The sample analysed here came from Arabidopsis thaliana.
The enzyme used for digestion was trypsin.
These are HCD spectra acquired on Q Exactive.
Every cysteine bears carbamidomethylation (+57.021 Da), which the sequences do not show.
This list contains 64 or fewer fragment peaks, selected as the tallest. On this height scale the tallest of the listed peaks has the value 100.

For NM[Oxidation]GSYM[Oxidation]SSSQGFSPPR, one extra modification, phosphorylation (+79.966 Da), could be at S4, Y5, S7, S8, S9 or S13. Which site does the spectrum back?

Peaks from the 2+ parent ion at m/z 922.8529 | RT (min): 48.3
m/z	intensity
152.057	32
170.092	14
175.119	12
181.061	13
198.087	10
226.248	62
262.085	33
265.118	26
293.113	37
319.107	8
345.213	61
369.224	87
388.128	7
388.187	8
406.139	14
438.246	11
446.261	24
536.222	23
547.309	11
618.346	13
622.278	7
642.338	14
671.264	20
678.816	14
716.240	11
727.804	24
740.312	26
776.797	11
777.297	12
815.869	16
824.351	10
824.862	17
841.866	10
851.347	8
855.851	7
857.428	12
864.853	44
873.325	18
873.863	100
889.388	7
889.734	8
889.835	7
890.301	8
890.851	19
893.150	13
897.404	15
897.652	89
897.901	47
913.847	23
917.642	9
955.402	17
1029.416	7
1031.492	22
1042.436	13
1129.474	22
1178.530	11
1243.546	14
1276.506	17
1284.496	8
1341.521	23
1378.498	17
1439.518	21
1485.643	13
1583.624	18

Compatible with y4 at 536.222 and y6 at 740.312: S13. Not compatible: S9. The assignment to S13 agrees with y4 at 536.222, y6 at 740.312 and y8 at 955.402, while the assignment to S8 does not. The evidence from y4 at 536.222, y6 at 740.312 and y8 at 955.402 fits S13 and not S7. Localized to S13: NM[Oxidation]GSYM[Oxidation]SSSQGFS[Phospho]PPR.

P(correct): 0.99
What each peak is:
- 175.119: y1
- 369.224: y3
- 536.222: y4
- 740.312: y6
- 955.402: y8
- 1042.436: y9
- 1129.474: y10
- 1276.506: y11
- 1583.624: y14
- 262.085: b2
- 319.107: b3
- 406.139: b4
- 716.240: b6
- 890.301: b8
- 438.246: y4-H3PO4
- 642.338: y6-H3PO4
- 851.347: y7-NH3
- 857.428: y8-H3PO4
- 1031.492: y10-H3PO4
- 1178.530: y11-H3PO4
- 1485.643: y14-H3PO4
- 198.087: b2-CH4SO
- 388.128: b4-H2O
- 1378.498: b13-H3PO4
- 873.863: precursor-H3PO4(2+)
- 890.851: precursor-CH4SO(2+)
- 913.847: precursor-H2O(2+)